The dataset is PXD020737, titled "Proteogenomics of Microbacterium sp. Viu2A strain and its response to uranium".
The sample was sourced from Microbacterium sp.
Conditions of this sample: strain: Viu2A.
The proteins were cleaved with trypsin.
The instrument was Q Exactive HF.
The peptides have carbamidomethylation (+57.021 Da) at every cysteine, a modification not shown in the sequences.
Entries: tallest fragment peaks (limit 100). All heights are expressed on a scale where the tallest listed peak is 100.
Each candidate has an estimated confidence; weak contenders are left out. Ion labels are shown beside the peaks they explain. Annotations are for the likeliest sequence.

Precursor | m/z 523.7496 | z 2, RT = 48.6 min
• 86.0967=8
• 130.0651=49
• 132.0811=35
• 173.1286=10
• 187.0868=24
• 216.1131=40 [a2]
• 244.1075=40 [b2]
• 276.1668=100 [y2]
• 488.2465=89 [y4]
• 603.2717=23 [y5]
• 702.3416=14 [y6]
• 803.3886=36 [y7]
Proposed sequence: GWTVDPDTR
How sure: 99%
Other contenders: none in contention
Error: +1.7 ppm
Bond coverage: 5 of 8
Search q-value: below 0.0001
Residues the ladder does not order: G1-W2, P6-D7, T8-R9